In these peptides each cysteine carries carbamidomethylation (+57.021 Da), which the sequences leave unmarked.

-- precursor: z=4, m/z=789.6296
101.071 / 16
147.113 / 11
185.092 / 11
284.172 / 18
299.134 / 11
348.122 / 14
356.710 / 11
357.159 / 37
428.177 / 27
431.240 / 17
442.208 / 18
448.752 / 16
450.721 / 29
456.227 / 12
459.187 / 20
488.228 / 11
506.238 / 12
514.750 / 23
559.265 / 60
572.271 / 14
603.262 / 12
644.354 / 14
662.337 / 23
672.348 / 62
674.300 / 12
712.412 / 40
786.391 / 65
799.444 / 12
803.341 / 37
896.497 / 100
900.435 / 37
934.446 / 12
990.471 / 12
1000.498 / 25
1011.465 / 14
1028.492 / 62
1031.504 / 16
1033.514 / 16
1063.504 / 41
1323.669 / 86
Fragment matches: y8 at 896.50; y12 at 1323.67; b7 at 786.39; b9 at 1028.49; b6 at 672.35; b5 at 559.27; y19 2+ at 1063.50; y6 at 712.41; internal QPM at 357.16; b8 at 900.44; b8 2+ at 450.72; internal EPSN at 428.18; a9 at 1000.50; b9 2+ at 514.75; y12 2+ at 662.34; y2 at 284.17; b8-NH3 2+ at 442.21; y3 at 431.24; y8 2+ at 448.75; y19-CH4SO 2+ at 1031.50; imm(Q) at 101.07; a6 at 644.35; internal M[+15.9949]AE at 348.12; b9-NH3 at 1011.47; y7 at 799.44; internal PMQV at 456.23; b9-NH3 2+ at 506.24; internal PMQVM[+15.9949] at 603.26; internal PMQVM[+15.9949]A at 674.30; internal PSN at 299.13; b4 at 488.23; y6 2+ at 356.71; y1 at 147.11; internal PS at 185.09
Peptide candidates: {"MREAALNNQPMQVM[+15.9949]AEPSNEPSPALFHK with an M+2 precursor": "50%", "MREAALNNQPM[+15.9949]QVMAEPSNEPSPALFHK with an M+2 precursor": "40%", "other": "10%"}
Organism: Homo sapiens

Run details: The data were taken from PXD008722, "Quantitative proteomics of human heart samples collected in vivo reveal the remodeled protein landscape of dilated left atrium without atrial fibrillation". Sample source (organism): Homo sapiens. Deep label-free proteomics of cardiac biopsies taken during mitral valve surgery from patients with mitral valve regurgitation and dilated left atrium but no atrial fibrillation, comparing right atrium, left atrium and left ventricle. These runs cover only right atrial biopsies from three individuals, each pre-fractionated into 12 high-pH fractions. Experimental condition: material: right atrium biopsy; clinical group: mitral valve regurgitation; fraction: 1. Protease: trypsin. Tandem mass spectra were obtained on Q Exactive by means of HCD fragmentation.